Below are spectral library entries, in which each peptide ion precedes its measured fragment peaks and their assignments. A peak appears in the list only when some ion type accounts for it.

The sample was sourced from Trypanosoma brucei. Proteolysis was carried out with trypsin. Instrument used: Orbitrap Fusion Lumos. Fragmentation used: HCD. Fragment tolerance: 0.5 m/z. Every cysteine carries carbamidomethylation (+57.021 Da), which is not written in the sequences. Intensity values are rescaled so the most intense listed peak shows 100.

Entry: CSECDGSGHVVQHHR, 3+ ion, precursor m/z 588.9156
175.12 | 62 y1,
220.10 | 51 a2,
230.08 | 17 b2-H2O,
248.09 | 32 b2,
312.20 | 38 y2,
359.10 | 28 b3-H2O,
360.13 | 9 b3-H2O isotope,
377.12 | 20 b3,
449.28 | 48 y3,
450.31 | 11 y3 isotope,
456.91 | 32 y7^2+,
485.47 | 24 y8^2+ or b13^3+,
486.73 | 14 b9-H2O^2+,
557.31 | 70 y10^2+,
560.33 | 10 y4-NH3,
577.35 | 63 y4,
578.34 | 14 y4 isotope,
615.01 | 58 y11^2+,
676.43 | 100 y5,
677.40 | 36 y5 isotope,
695.05 | 93 y12^2+,
759.60 | 65 y13^2+,
775.51 | 53 y6,
776.48 | 25 y6 isotope,
803.04 | 74 y14^2+,
912.54 | 12 y7,
969.57 | 13 y8,
1113.63 | 9 y10
Posterior probability: 0.99